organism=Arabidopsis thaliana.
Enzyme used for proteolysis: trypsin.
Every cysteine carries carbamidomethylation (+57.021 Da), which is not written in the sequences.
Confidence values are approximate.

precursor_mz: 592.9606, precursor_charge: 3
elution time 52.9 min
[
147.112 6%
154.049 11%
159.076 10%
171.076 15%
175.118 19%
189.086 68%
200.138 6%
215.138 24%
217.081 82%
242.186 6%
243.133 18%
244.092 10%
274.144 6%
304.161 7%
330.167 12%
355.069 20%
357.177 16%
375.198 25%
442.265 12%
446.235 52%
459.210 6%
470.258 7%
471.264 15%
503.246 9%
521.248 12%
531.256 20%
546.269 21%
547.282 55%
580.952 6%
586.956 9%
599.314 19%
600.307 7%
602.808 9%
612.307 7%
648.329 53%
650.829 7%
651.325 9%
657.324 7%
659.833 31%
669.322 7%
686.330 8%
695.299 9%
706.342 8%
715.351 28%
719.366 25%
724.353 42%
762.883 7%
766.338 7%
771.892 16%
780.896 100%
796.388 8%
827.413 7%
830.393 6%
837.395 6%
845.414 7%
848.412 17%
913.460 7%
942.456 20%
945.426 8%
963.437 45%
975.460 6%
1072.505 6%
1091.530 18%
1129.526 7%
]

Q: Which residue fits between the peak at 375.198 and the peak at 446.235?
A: A gap of 71.037 fits alanine (A), residue mass 71.037.

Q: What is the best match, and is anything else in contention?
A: SELENLKDEATTAAER, 99%

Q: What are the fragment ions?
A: 175.118 y1 +R, 304.161 y2 +E, 375.198 y3 +A, 446.235 y4 +A, 547.282 y5 +T, 274.144 y5^2+, 648.329 y6 +T, 719.366 y7 +A, 848.412 y8 +E, 963.437 y9 +D, 1091.530 y10 +K, 546.269 y10^2+, 602.808 y11^2+ +L, 659.833 y12^2+ +N, 724.353 y13^2+ +E, 780.896 y14^2+ +L, 845.414 y15^2+ +E, 217.081 b2 +SE, 330.167 b3 +L, 459.210 b4 +E, 686.330 b6 +NL, 1129.526 b10, 830.393 y8-H2O, 945.426 y9-H2O, 650.829 y12-H2O^2+, 651.325 y12-NH3^2+, 715.351 y13-H2O^2+, 771.892 y14-H2O^2+, 189.086 a2, 586.956 precursor-H2O^3+, 215.138 EL-CO internal, 242.186 LK internal, 243.133 EL internal, 244.092 EN internal, 357.177 LEN internal, 470.258 LENL internal

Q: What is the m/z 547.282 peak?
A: m/z 547.282 is due to y5, that is, the last 5 residues (TAAER), charge 1+.

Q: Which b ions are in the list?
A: b2, b3, b4, b6 and b10.